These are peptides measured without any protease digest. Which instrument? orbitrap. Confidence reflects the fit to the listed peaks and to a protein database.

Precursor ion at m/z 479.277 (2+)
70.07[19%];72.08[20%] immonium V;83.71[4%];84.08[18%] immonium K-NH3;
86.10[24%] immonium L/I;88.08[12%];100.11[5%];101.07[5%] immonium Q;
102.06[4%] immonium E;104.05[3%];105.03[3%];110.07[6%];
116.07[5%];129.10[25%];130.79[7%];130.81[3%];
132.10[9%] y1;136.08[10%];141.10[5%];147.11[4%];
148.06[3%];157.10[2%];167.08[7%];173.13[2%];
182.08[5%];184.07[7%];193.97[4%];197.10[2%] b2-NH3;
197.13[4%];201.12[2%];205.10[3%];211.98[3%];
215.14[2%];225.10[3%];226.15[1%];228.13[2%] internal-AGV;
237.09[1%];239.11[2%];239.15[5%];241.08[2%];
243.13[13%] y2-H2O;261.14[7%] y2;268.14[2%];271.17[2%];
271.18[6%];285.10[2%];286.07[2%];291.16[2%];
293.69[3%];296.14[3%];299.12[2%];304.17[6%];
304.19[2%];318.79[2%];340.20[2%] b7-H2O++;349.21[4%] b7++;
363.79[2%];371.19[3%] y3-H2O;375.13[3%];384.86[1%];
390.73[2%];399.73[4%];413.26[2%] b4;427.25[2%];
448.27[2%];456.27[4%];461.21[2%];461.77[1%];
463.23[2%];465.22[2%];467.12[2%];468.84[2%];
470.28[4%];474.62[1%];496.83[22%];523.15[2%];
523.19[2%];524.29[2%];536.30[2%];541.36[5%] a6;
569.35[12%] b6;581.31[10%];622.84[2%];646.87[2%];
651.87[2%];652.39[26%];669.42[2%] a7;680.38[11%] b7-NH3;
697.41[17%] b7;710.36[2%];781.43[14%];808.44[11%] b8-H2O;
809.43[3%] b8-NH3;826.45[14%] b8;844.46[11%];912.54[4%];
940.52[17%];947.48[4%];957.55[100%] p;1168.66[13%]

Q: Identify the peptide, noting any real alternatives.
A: GRKAGVQEL
Conf.: confident
Alternative assignments: none

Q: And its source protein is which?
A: Probable cation-transporting ATPase 13A4 (ATP13A4, Q4VNC1), residues 267 to 275.

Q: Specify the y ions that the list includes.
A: y1 and y2.

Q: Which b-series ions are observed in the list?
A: b4, b6, b7 and b8.

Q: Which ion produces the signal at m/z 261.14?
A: The peak at m/z 261.14 is the ion y2, which here means the last 2 residues (EL), charge 1+.